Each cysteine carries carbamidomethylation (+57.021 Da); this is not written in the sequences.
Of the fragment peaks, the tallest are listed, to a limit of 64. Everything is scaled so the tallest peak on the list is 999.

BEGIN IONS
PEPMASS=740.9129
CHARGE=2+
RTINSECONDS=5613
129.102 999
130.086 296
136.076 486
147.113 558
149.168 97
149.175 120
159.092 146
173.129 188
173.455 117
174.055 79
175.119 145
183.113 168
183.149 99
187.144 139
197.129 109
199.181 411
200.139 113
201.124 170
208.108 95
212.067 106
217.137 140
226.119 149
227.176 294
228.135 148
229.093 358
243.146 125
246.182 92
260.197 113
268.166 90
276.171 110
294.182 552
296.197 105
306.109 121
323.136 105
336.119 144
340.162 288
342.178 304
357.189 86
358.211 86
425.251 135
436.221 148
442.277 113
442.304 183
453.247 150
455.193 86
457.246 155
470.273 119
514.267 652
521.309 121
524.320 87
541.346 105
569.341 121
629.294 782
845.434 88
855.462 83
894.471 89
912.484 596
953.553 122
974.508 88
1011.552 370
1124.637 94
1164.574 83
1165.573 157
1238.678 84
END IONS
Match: KNNLVGLLDGYFK
Reliability: 99%
Other contenders: nothing close
Chemical formula: C69H109N17O19
Calculated mass: 1479.8086 Da
Error: +1.8 ppm
Share of listed intensity explained: 69%
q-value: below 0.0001
Source protein: Formate acetyltransferase (pflB, D5RDZ7)
Protein positions: 671-683
Measured neutral mass: 1479.811 Da
Peak assignments: y1 147.113, y2 294.182, y3 457.246, y4 514.267, y5 629.294, y7 855.462, y8 912.484, y9 1011.552, y10 1124.637, y11 1238.678, b2 243.146, b3 357.189, b4 470.273, b5 569.341, y1-18 129.102, y1-17 130.086, y2-18 276.171, y8-18 894.471, b2-17 226.119, b3-17 340.162, b4-17 453.247, a4 442.277, a5 541.346, internal-LL-28 199.181, internal-NL-28 200.139, internal-LL 227.176, internal-NL 228.135, internal-NN 229.093, internal-DGY 336.119, internal-NNL 342.178, imm. Y 136.076

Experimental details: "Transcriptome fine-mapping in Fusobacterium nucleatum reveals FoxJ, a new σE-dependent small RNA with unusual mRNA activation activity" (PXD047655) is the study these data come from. Biological source: Fusobacterium nucleatum subsp. nucleatum ATCC 23726. Sample conditions: strain: ATCC 23726; material: cells; genome: NZ_CP028109.1. The proteins were cleaved with trypsin. Acquisition: HCD on Orbitrap Fusion.